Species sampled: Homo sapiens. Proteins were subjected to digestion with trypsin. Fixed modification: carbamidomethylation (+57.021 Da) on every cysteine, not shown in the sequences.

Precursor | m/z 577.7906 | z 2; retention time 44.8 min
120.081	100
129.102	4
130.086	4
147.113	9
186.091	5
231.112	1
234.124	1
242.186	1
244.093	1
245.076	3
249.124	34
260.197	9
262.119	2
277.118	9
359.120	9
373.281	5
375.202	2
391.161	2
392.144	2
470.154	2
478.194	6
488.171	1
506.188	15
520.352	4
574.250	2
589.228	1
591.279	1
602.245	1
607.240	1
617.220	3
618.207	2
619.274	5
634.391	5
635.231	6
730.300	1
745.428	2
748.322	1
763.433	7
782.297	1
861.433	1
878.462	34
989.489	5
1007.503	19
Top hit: FEDENFILK [very strong]
Molecular formula: C54H79N11O17
Mass error: +1.0 ppm
Organism: Homo sapiens
Order not shown by the fragments: none
Peak annotations: 120.081 -> F immonium, 129.102 -> y1-H2O, 130.086 -> y1-NH3, 147.113 -> y1, 234.124 -> NF-CO internal, 242.186 -> y2-H2O, 244.093 -> EN internal, 245.076 -> ED internal, 249.124 -> a2, 260.197 -> y2, 262.119 -> NF internal, 277.118 -> b2, 359.120 -> DEN internal, 373.281 -> y3, 375.202 -> NFI internal, 391.161 -> ENF internal, 392.144 -> b3, 506.188 -> DENF internal, 520.352 -> y4, 607.240 -> a5, 617.220 -> b5-H2O, 618.207 -> b5-NH3, 634.391 -> y5, 635.231 -> b5, 745.428 -> y6-H2O, 763.433 -> y6, 782.297 -> b6, 861.433 -> y7-NH3, 878.462 -> y7, 989.489 -> y8-H2O, 1007.503 -> y8